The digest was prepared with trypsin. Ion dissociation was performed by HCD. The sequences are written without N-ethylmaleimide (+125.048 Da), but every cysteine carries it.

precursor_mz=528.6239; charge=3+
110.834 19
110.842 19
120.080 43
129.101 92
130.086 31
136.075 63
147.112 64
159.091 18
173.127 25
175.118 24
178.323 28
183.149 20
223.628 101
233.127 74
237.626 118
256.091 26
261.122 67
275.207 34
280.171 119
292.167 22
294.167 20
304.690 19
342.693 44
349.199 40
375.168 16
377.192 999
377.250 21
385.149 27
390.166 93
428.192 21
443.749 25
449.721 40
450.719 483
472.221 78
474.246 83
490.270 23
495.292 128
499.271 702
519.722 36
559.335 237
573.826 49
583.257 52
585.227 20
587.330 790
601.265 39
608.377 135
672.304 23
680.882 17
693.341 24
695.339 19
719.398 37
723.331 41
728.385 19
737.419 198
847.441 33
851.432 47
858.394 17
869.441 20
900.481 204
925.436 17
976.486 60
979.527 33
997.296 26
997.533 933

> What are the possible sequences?
1. RGYPIPYELGYKK (0.99)

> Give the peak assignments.
y1 147.112, y2 275.207, y4 495.292, y5 608.377, y5^2 304.690, y6 737.419, y7 900.481, y8 997.533, y8^2 499.271, b3 377.192, b4 474.246, b4^2 237.626, b5 587.330, b5^2 294.167, b6^2 342.693, b7 847.441, b8 976.486, y1-18 129.101, y1-17 130.086, y6-18 719.398, y8-18 979.527, y8-18^2 490.270, a3 349.199, a5 559.335, int. YP-28 233.127, int. YP 261.122, int. YK 292.167, int. PYE 390.166, int. PYELGY 723.331, Imm-Y 136.075